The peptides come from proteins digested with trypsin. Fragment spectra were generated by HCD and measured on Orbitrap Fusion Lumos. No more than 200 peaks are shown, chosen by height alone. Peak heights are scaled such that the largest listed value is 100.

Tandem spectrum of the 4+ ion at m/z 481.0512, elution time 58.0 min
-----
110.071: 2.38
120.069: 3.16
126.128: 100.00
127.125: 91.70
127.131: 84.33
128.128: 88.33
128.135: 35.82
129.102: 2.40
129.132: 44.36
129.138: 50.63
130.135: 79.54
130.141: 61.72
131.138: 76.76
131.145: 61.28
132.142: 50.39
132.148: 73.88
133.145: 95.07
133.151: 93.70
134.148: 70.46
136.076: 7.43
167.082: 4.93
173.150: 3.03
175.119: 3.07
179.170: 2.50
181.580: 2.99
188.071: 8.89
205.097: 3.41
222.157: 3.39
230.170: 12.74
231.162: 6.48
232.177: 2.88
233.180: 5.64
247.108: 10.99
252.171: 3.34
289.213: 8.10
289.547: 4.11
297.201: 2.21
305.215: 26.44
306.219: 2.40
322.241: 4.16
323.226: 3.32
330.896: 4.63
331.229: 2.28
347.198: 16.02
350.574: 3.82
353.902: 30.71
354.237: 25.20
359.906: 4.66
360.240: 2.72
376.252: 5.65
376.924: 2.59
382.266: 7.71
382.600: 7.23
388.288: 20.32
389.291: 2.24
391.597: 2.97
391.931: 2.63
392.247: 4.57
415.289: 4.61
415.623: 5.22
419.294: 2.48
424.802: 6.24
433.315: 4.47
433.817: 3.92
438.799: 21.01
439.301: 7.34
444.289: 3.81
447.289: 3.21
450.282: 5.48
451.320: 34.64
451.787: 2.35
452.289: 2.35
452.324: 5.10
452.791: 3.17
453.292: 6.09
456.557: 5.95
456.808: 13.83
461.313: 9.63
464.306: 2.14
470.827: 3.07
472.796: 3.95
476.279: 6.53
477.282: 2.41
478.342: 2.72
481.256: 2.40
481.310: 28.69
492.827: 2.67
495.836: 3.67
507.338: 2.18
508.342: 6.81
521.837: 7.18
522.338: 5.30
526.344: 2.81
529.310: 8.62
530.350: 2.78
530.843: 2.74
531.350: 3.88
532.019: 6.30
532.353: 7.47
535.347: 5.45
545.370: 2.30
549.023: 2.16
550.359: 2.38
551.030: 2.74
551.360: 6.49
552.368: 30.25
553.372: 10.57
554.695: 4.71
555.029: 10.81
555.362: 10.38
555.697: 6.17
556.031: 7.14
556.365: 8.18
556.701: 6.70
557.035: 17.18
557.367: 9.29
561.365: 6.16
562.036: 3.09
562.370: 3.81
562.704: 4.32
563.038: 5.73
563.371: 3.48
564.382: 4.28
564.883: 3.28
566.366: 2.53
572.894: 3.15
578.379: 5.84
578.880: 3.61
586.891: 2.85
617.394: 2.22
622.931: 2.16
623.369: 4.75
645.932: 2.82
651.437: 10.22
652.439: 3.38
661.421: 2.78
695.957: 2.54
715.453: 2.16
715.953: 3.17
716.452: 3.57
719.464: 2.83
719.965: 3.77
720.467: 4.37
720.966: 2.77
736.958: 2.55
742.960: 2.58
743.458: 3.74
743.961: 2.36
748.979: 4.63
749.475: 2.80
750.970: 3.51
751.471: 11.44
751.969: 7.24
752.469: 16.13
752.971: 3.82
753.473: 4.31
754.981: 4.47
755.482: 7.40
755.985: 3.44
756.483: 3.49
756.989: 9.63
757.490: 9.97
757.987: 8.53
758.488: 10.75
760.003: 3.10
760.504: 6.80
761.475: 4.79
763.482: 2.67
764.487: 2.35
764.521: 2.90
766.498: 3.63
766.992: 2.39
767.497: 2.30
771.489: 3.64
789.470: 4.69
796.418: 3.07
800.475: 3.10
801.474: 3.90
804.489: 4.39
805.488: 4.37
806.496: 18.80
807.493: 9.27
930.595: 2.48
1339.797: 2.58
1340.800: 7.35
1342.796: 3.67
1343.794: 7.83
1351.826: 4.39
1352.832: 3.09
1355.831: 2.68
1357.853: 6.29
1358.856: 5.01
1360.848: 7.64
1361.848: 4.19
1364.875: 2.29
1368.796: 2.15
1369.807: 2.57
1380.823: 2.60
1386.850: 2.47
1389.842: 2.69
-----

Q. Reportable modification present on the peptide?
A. Yes, namely a TMTpro tag on the N-terminus, a TMTpro tag on K2, phosphorylation on S4 and a TMTpro tag on K8.

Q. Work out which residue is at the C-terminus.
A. That is lysine (K).

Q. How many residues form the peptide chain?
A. Its length is 8 residues.

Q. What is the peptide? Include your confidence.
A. (tmtpro)-RK(tmtpro)PS(ph)IVTK(tmtpro)
Match confidence: secure
Runners-up: none

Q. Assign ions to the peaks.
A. 126.128 reporter, 127.125 reporter, 127.131 reporter, 128.128 reporter, 128.135 reporter, 129.132 reporter, 129.138 reporter, 130.135 reporter, 130.141 reporter, 131.138 reporter, 131.145 reporter, 132.142 reporter, 132.148 reporter, 133.145 reporter, 133.151 reporter, 134.148 reporter, 231.162 b1++, 305.215 cleaved tag, 306.219 cleaved tag isotope, 330.896 b3+++, 331.229 b3+++ isotope, 438.799 b2-NH3++, 439.301 b2-NH3++ isotope, 451.320 y1, 452.324 y1 isotope, 456.557 p-H3PO4++++, 461.313 b1, 495.836 b3++, 530.350 b4-H3PO4++, 552.368 y2, 553.372 y2 isotope, 586.891 b5-H3PO4++, 651.437 y3, 652.439 y3 isotope, 764.521 y4, 930.595 y6-H3PO4

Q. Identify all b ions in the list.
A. b1 and b3.

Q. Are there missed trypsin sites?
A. Cleavage was missed after R1, for a total of 1.